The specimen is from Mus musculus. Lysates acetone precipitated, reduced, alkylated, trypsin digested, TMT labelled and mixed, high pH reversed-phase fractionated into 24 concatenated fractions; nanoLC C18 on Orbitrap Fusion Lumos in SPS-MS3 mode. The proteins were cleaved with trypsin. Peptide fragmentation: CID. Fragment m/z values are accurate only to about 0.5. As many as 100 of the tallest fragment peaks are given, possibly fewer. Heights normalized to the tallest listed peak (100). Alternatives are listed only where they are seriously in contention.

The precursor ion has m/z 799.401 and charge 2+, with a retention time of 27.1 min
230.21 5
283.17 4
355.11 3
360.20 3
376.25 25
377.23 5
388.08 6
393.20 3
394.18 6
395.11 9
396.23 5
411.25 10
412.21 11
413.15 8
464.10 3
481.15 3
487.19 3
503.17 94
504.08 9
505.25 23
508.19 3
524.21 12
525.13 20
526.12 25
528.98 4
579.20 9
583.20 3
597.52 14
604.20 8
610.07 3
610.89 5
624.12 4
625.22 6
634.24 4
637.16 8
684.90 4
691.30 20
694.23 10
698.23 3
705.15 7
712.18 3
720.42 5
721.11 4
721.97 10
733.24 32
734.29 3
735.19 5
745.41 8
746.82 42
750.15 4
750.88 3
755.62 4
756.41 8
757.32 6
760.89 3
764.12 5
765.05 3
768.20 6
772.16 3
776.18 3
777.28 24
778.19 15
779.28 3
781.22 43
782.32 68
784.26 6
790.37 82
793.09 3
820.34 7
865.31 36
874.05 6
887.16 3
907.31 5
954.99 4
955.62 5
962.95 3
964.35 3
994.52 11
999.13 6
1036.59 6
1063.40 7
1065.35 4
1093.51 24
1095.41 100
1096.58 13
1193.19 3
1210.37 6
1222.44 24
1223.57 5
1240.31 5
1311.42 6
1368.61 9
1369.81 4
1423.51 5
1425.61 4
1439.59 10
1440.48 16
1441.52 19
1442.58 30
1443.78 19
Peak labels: y1 +K(+229.16) (376.25), y2 +E (505.25), y3 +E (634.24), y4 +G (691.30), y6 +SS (865.31), y7 +E (994.52), y8 +T (1095.41), b2 +(+229.16)-GT (388.08), b3 +D (503.17), b4 +T (604.20), b5 +E (733.24), b6 +S (820.34), b7 +S (907.31), b8 +G (964.35), b9 +E (1093.51), b10 +E (1222.44), y2-H2O (487.19), a2 (360.20), prec-H2O 2+ (790.37), y1 isotope (377.23), b3 isotope (504.08), b5 isotope (734.29), y8 isotope (1096.58), b10 isotope (1223.57)
Peptide candidates:
1. (+229.16)-GTDTESSGEEK(+229.16) [99%]
Monoisotopic mass: 1596.7885 Da; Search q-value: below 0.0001; From protein: DDB1- and CUL4-associated factor 8 (Dcaf8, Q8N7N5); Precursor neutral mass: 1596.787 Da